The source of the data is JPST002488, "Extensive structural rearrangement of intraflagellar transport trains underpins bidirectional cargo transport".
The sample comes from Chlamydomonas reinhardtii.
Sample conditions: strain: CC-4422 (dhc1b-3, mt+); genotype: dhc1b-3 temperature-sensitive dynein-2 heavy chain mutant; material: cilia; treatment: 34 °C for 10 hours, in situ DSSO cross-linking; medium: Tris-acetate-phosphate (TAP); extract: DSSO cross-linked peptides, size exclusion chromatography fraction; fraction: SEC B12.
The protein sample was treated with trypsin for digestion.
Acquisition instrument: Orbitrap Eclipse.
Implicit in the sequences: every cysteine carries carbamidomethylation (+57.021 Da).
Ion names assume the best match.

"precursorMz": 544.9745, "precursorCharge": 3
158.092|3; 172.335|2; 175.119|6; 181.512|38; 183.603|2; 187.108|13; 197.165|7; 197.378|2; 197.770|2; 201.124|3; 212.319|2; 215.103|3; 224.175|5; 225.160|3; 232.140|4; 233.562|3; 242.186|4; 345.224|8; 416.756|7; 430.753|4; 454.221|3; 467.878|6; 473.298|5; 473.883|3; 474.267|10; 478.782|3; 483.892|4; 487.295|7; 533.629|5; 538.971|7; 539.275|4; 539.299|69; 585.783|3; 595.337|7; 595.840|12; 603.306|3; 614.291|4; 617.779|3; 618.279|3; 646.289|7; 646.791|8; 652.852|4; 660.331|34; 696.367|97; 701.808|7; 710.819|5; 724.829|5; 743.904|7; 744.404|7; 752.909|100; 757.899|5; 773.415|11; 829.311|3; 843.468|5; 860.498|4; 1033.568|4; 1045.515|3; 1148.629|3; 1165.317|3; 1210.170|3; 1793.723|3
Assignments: 175.119 y1 | 232.140 y2 | 345.224 y3 | 474.267 y4 | 603.306 y5 | 660.331 y6 | 773.415 y7 | 1033.568 y9 | 595.337 y10^2 | 652.852 y11^2 | 696.367 y12^2 | 752.909 y13^2 | 242.186 b2 | 860.498 b7 | 430.753 b7^2 | 487.295 b8^2 | 158.092 y1-NH3 | 743.904 y13-H2O^2 | 224.175 b2-H2O | 225.160 b2-NH3 | 843.468 b7-NH3 | 478.782 b8-NH3^2 | 538.971 prec-H2O^3 | 539.299 prec-NH3^3 | 201.124 internal-LS | 744.404 y13-H2O^2 iso1
Top candidate: KLSDRFLIGEELGR [0.99]
PTMs: none; Molecular formula: C72H121N21O22; Precursor mass error: +1.3 ppm; Intensity explained: 69%; Bond coverage: 12 of 13; Source protein: non-specific serine/threonine protein kinase (CHLRE_01g016570v5, A0A2K3E5W6); Taxon: Chlamydomonas reinhardtii; Neutral mass: 1631.902 Da; Order not shown by the fragments: F6-L7